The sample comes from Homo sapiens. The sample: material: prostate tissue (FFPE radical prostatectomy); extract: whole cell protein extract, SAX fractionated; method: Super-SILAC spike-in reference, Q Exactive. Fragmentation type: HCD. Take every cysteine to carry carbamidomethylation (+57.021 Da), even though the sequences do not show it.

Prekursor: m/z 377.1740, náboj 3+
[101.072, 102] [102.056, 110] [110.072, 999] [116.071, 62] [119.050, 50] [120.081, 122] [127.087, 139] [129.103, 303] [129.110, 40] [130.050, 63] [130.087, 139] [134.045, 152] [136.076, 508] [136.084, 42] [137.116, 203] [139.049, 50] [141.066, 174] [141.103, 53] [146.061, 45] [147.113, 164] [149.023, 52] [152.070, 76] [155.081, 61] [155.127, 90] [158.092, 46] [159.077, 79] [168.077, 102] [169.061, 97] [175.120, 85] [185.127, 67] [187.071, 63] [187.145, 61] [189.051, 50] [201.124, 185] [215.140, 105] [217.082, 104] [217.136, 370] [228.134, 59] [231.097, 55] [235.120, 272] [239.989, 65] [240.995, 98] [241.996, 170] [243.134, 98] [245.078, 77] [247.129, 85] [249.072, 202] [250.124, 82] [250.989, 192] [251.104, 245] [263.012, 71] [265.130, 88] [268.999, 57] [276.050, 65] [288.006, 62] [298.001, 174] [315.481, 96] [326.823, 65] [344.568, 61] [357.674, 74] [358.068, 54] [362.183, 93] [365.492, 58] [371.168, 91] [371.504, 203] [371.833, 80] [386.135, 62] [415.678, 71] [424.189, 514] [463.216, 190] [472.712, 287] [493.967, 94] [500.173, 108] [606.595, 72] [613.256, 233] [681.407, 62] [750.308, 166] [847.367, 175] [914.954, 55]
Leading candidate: QGPPHINHDD
Match confidence: 99%
Chemical formula: C47H68N16O17 | Theoretical neutral mass: 1128.4948 Da | Error: +4.7 ppm | Cleavages seen: 8 of 9 | Source protein: Calcium homeostasis endoplasmic reticulum protein (CHERP, Q8IWX8) | Position in protein: 629-638 | Observed mass: 1128.500 Da | Residues whose order the peaks leave open: Q1-G2
Peaks accounted for:
y1 134.045
y2 249.072
y3 386.135
y4 500.173
y5 613.256
y6 750.308
y7 847.367
y7^2 424.189
y8^2 472.712
y8^3 315.481
y7-NH3^2 415.678
b2-H2O 168.077
b2-NH3 169.061
b3-H2O 265.130
b4-H2O 362.183
b5-H2O^2 250.124
a1 101.072
a2 158.092
precursor-H2O^3 371.168
precursor-NH3^3 371.504
imm. H 110.072